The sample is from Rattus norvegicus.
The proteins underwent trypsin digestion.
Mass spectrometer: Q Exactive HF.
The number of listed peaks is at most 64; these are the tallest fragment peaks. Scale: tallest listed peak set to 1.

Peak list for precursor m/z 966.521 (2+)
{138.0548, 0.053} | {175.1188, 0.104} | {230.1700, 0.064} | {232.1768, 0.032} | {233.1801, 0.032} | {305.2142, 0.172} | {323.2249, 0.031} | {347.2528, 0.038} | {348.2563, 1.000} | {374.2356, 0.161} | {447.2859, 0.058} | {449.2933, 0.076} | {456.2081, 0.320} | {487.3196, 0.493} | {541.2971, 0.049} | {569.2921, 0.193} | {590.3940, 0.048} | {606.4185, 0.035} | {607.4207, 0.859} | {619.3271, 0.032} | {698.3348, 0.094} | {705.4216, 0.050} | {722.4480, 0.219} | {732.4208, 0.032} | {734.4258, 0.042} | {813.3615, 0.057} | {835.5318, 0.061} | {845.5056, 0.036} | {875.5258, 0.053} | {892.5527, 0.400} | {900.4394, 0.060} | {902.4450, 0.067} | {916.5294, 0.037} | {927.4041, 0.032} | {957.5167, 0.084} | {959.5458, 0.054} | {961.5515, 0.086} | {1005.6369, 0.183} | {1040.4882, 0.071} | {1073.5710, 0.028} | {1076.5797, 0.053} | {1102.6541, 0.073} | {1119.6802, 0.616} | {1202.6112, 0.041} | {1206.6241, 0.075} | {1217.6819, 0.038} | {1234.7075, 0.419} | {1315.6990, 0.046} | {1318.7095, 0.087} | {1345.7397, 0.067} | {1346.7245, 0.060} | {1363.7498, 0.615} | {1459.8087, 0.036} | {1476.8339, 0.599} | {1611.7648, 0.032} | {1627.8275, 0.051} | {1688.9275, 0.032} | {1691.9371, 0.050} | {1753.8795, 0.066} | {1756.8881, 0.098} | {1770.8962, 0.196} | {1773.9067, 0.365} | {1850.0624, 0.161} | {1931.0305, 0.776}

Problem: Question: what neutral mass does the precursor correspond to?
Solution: M = (m/z − 1.00728) × 2 = 1931.027 Da.

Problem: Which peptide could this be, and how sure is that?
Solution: [+304.2071]-C[+47.9847]LEDNLGIDK[+304.2071]R (prob. 90%)

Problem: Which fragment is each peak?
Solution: 175.12 = y1, 305.21 = cleaved tag, 456.21 = b1, 541.30 = a2, 569.29 = b2, 590.39 = y2-NH3, 607.42 = y2, 698.33 = b3, 705.42 = y3-NH3, 722.45 = y3, 813.36 = b4, 835.53 = y4, 875.53 = y5-NH3, 892.55 = y5, 927.40 = b5, 957.52 = prec-H2O^2, 1005.64 = y6, 1040.49 = b6, 1102.65 = y7-NH3, 1119.68 = y7, 1217.68 = y8-NH3, 1234.71 = y8, 1345.74 = y9-H2O, 1346.72 = y9-NH3, 1363.75 = y9, 1459.81 = y10-NH3, 1476.83 = y10

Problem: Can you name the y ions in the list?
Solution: y1, y2, y3, y4, y5, y6, y7, y8, y9 and y10.

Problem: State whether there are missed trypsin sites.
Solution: 1; cleavage was missed after K10.

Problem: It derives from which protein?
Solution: Excitatory amino acid transporter 2 (Slc1a2, P31596), residues 373 to 383 (shared; other genes: 5).

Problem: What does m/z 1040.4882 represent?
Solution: m/z 1040.4882 is labelled b6, which refers to the first 6 residues (CLEDNL), charge 1+.